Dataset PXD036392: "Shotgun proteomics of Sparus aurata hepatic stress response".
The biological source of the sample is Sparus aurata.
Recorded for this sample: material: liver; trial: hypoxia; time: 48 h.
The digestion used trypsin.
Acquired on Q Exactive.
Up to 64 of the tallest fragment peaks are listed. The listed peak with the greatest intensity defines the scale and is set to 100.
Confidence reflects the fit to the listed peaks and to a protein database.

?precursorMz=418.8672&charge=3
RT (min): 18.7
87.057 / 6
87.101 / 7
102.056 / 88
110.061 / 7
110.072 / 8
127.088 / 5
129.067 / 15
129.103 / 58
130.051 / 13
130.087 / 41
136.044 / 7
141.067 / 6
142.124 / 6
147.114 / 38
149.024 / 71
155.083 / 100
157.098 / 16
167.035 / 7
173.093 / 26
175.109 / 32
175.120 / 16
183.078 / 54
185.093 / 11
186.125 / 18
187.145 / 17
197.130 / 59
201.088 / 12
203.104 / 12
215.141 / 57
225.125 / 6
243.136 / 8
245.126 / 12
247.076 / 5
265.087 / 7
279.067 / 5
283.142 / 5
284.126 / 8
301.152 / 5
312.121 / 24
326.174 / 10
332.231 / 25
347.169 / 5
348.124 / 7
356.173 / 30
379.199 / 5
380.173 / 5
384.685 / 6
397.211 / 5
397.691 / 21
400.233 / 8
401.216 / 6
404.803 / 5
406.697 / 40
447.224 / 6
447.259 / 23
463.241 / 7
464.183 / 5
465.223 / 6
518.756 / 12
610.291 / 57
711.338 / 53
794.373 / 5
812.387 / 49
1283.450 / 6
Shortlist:
1) EAEITTM[+31.9898]DGKK: 0.90
Modifications: dioxidation on M7
Molecular formula: C50H87N13O22S
Precursor mass error: -0.9 ppm
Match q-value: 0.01
Order not shown by the fragments: E1-A2, G9-K10
Fragment ions: {"102.056": "a1", "197.130": "IT-H2O internal", "129.103": "y1-H2O", "215.141": "IT internal", "610.291": "y5", "183.078": "b2-H2O", "711.338": "y6", "812.387": "y7", "130.087": "y1-NH3", "406.697": "y7++", "147.114": "y1", "175.109": "TT-CO internal", "356.173": "y6++", "173.093": "a2", "332.231": "y3", "312.121": "b3-H2O", "447.259": "y4", "397.691": "y7-H2O++", "186.125": "GK internal", "187.145": "IT-CO internal", "203.104": "TT internal", "201.088": "b2", "518.756": "y9-H2O++", "185.093": "TT-H2O internal", "243.136": "EI internal", "463.241": "y8++", "265.087": "TM[+31.9898] internal", "225.125": "EI-H2O internal", "794.373": "y7-H2O", "347.169": "y6-H2O++", "279.067": "M[+31.9898]D internal", "464.183": "M[+31.9898]DGK internal", "247.076": "TM[+31.9898]-H2O internal", "301.152": "DGK internal"}